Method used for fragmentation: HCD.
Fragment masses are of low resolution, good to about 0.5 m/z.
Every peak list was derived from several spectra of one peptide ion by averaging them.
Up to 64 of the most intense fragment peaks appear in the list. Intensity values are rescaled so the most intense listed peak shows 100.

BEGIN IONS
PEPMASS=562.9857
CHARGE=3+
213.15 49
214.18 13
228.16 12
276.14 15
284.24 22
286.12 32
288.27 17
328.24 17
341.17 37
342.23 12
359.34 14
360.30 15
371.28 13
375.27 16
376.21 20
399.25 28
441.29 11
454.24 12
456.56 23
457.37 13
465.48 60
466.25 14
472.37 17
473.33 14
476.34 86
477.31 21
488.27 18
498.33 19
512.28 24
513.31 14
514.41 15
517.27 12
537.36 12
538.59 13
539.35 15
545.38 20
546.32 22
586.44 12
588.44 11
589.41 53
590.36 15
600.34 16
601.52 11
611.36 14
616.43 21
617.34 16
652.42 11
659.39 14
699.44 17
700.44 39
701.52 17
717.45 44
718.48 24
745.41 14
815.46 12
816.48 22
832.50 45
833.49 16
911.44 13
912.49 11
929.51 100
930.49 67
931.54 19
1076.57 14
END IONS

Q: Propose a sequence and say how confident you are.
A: VLAVDLFPDQLTVTR
Match confidence: 99%

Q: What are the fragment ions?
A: 213.15 -> b2, 276.14 -> y2, 284.24 -> b3, 359.34 -> y6^2, 375.27 -> y3, 465.48 -> y8^2, 476.34 -> y4, 477.31 -> y4 M+1, 498.33 -> b5, 589.41 -> y5, 590.36 -> y5 M+1, 611.36 -> b6, 699.44 -> y6-H2O, 700.44 -> y6-NH3, 701.52 -> y6-NH3 M+1, 717.45 -> y6, 718.48 -> y6 M+1, 815.46 -> y7-NH3, 832.50 -> y7, 833.49 -> y7 M+1, 929.51 -> y8, 930.49 -> y8 M+1, 1076.57 -> y9